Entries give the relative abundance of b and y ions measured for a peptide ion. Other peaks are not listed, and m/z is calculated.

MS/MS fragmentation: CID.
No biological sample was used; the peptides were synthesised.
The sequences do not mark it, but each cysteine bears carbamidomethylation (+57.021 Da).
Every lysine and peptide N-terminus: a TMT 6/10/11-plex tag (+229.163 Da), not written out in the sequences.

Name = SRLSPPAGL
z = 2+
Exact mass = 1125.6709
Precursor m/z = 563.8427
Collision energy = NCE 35
|Mass|Intensity|label|
|:---|:---|:---|
|189.1234|3|y2|
|317.2022|2|b1|
|337.2133|6|b4^2+|
|357.2133|13|y4|
|385.7397|6|b5^2+|
|434.2661|51|b6^2+|
|454.2660|100|y5|
|469.7847|57|b7^2+|
|473.3033|11|b2|
|498.2954|64|b8^2+|
|541.2980|14|y6|
|586.3874|5|b3|
|654.3821|2|y7|
|673.4194|35|b4|
|770.4722|1|b5|
|810.4832|2|y8|
|938.5621|9|b7|
|995.5836|6|b8|

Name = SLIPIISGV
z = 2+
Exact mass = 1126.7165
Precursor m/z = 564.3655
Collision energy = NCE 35
|Mass|Intensity|label|
|:---|:---|:---|
|175.1077|2|y2|
|262.1397|38|y3|
|375.2238|32|y4|
|430.2863|2|b2|
|488.3079|2|y5|
|543.3704|90|b3|
|585.3607|80|y6|
|753.5072|60|b5|
|866.5912|100|b6|
|953.6233|12|b7|
|1010.6448|4|b8|

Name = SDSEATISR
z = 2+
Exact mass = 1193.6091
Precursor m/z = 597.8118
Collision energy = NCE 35
|Mass|Intensity|label|
|:---|:---|:---|
|175.1190|6|y1|
|262.1510|4|y2|
|317.2022|5|b1|
|375.2350|4|y3|
|432.2292|88|b2|
|476.2827|6|y4|
|519.2612|9|b3|
|547.3198|51|y5|
|648.3038|43|b4|
|676.3624|7|y6|
|719.3409|16|b5|
|763.3945|100|y7|
|820.3886|26|b6|
|878.4214|11|y8|
|933.4727|20|b7|
|1020.5047|18|b8|

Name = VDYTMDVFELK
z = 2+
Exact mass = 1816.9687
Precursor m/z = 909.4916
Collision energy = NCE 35
|Mass|Intensity|label|
|:---|:---|:---|
|329.2386|12|b1|
|376.2757|22|y1|
|444.2656|68|b2|
|489.3598|36|y2|
|490.2867|6|y6^2+|
|606.3308|3|y8^2+|
|607.3289|15|b3|
|618.4024|16|y3|
|708.3766|19|b4|
|765.4708|34|y4|
|839.4171|11|b5|
|864.5392|77|y5|
|954.4440|100|b6|
|979.5662|21|y6|
|1053.5125|26|b7|
|1110.6067|20|y7|
|1200.5808|15|b8|
|1211.6543|20|y8|
|1329.6234|29|b9|
|1374.7177|47|y9|
|1442.7075|14|b10|
|1489.7446|22|y10|

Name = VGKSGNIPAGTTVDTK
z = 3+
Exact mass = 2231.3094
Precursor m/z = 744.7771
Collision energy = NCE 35
|Mass|Intensity|label|
|:---|:---|:---|
|329.2386|6|b1|
|372.2626|2|b3^2+|
|376.2757|10|y1|
|386.2601|1|b2|
|415.7787|3|b4^2+|
|444.2894|4|b5^2+|
|475.7714|5|y7^2+|
|477.3234|79|y2|
|501.3109|95|b6^2+|
|557.8528|99|b7^2+|
|559.8163|21|y9^2+|
|592.3503|36|y3|
|606.3793|10|b8^2+|
|616.3584|5|y10^2+|
|641.8978|48|b9^2+|
|670.4086|24|b10^2+|
|673.3799|2|y11^2+|
|691.4188|24|y4|
|720.9324|30|b11^2+|
|771.4562|23|b12^2+|
|792.4664|23|y5|
|820.9904|15|b13^2+|
|830.5500|3|b4|
|878.5039|100|b14^2+|
|887.5715|2|b5|
|893.5141|9|y6|
|924.0356|1|y14^2+|
|929.0277|8|b15^2+|
|950.5356|23|y7|
|952.5463|25|y15^2+|
|1001.6144|23|b6|
|1021.5727|11|y8|
|1114.6985|39|b7|
|1118.6255|84|y9|
|1231.7096|3|y10|
|1282.7883|1|b9|
|1402.7739|1|y12|

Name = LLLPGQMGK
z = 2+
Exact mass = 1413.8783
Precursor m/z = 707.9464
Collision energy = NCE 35
|Mass|Intensity|label|
|:---|:---|:---|
|343.2543|21|b1|
|376.2757|3|y1|
|423.7389|2|y6^2+|
|433.2972|7|y2|
|456.3383|52|b2|
|480.2809|1|y7^2+|
|564.3377|6|y3|
|569.4224|62|b3|
|666.4752|1|b4|
|692.3962|4|y4|
|723.4966|1|b5|
|749.4177|6|y5|
|846.4705|100|y6|
|851.5552|3|b6|
|959.5546|15|y7|
|982.5957|2|b7|
|1072.6387|11|y8|

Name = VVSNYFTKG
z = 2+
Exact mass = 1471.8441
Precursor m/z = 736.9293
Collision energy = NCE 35
|Mass|Intensity|label|
|:---|:---|:---|
|329.2386|54|b1|
|428.3070|40|b2|
|433.2972|17|y2|
|515.3391|17|b3|
|534.3448|24|y3|
|572.8137|2|y8^2+|
|629.3820|25|b4|
|681.4133|40|y4|
|699.4133|100|b8^2+|
|792.4453|25|b5|
|844.4766|21|y5|
|939.5137|20|b6|
|958.5195|21|y6|
|1040.5614|12|b7|
|1045.5516|71|y7|
|1144.6200|74|y8|